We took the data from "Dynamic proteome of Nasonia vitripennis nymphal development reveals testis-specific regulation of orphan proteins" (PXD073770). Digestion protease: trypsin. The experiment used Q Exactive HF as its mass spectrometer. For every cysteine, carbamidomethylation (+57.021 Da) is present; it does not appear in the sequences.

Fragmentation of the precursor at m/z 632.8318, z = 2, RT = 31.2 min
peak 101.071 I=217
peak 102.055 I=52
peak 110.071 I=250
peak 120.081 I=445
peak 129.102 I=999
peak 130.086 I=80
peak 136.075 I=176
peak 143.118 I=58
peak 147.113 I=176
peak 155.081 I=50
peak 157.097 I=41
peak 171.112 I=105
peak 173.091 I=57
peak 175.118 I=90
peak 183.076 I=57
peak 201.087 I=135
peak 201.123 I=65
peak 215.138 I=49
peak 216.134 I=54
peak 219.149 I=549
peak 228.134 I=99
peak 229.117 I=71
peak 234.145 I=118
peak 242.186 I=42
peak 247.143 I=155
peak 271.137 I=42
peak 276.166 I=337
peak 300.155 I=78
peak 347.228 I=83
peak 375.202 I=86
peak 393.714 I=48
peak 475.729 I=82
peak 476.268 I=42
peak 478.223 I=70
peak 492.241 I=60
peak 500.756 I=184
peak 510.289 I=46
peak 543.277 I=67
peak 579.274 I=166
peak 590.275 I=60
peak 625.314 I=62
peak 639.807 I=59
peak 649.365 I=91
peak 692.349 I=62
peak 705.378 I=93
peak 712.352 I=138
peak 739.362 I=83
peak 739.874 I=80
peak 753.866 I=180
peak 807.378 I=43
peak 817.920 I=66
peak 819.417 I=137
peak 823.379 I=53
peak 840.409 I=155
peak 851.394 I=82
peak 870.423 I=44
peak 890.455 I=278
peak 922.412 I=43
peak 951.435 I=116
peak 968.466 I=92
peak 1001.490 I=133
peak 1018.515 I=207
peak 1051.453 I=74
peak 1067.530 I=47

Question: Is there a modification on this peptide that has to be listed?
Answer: The answer is no.

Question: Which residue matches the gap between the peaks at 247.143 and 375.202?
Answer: The match is glutamine (Q): gap 128.059, residue mass 128.059.

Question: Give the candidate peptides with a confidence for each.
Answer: FVQANTQELSK
Probability: 0.99

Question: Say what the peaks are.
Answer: 147.113 is y1, 234.145 is y2, 347.228 is y3, 476.268 is y4, 705.378 is y6, 819.417 is y7, 890.455 is y8, 1018.515 is y9, 247.143 is b2, 375.202 is b3, 129.102 is y1-H2O, 130.086 is y1-NH3, 216.134 is y2-H2O, 1001.490 is y9-NH3, 500.756 is y9-H2O 2+, 219.149 is a2, 101.071 is Imm-Q, 102.055 is Imm-E, 120.081 is Imm-F

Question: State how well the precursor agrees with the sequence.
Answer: The calculated value is m/z 632.8302, and the resulting error is +2.5 ppm.